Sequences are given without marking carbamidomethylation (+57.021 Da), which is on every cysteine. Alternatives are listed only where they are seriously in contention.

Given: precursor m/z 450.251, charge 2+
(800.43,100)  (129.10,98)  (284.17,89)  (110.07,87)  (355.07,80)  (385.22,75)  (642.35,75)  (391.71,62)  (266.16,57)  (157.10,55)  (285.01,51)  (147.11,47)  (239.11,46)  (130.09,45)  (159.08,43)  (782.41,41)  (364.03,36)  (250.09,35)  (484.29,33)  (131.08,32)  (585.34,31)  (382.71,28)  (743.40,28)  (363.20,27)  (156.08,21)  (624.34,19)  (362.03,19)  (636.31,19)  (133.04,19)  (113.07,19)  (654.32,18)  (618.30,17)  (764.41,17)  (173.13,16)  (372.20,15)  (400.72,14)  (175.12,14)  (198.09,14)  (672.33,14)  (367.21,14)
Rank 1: VGTGTVTHK 99%
Mods: none
Share of listed intensity explained: 72%
Protein's organism: Arabidopsis thaliana
Precursor neutral mass: 898.487 Da
Stretches of unproven order: none
Peak identities:
- 110.07: imm. H
- 129.10: a2
- 130.09: y1-NH3
- 131.08: internal-GT-CO
- 147.11: y1
- 157.10: b2
- 159.08: internal-GT
- 239.11: internal-TH
- 266.16: y2-H2O
- 284.17: y2
- 363.20: y7-H2O^2
- 367.21: y3-H2O
- 372.20: y7^2
- 385.22: y3
- 391.71: y8-H2O^2
- 400.72: y8^2
- 484.29: y4
- 585.34: y5
- 624.34: y6-H2O
- 642.35: y6
- 743.40: y7
- 782.41: y8-H2O
- 800.43: y8

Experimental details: Derived from Arabidopsis thaliana. Conditions of this sample: genotype: FER-GFP transgenic; treatment: FER-GFP pull-down. Proteins were cut into peptides with trypsin. Spectra were acquired by HCD fragmentation; the instrument was Q Exactive Plus.